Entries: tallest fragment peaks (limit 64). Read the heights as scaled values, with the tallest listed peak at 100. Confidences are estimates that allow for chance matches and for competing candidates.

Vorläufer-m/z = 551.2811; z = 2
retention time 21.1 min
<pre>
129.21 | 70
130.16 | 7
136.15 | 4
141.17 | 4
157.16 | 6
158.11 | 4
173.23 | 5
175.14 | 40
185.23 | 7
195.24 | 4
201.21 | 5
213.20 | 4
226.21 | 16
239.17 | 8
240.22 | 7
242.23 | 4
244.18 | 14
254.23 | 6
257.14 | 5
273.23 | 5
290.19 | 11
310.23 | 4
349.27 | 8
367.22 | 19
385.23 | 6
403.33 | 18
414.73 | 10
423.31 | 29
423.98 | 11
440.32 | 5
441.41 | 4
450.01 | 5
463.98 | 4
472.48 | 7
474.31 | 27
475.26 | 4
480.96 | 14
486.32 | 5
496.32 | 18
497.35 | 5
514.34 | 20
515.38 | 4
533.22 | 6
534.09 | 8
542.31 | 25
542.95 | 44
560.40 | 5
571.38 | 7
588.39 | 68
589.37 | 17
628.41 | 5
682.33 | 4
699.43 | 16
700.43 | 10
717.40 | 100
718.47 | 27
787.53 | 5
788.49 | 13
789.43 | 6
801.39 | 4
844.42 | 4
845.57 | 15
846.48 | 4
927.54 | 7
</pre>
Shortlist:
* (+27.99)-LDKENAIDR, uncertain
* (+27.99)-LDKENALDR, uncertain
I/L variants: identical fragment masses.
Fragment assignments for the first candidate: y1-H2O at 157.16, y1 at 175.14, b2-H2O at 239.17, b2 at 257.14, y2-NH3 at 273.23, y2 at 290.19, b3-H2O at 367.22, b3 at 385.23, y3 at 403.33, y7^2 at 423.31, y4 at 474.31, y4 isotope at 475.26, y8^2 at 480.96, a4 at 486.32, b4-H2O at 496.32, b4 at 514.34, b4 isotope at 515.38, prec-H2O^2 at 542.31, y5-NH3 at 571.38, y5 at 588.39, y5 isotope at 589.37, b5 at 628.41, b6-NH3 at 682.33, b6 at 699.43, y6 at 717.40, y6 isotope at 718.47, y7 at 845.57, y7 isotope at 846.48, b8 at 927.54

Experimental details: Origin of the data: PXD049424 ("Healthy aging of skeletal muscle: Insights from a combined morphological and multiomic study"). The sample under study is from Homo sapiens. Experimental condition: material: skeletal muscle biopsy; clinical group: healthy (no neuromuscular disorder); extract: whole tissue protein lysate, tryptic digest. Cleaved with trypsin. For these measurements the instrument was Orbitrap Fusion Lumos and fragmentation was done by HCD. MS2 resolution: low (0.5 m/z tolerance).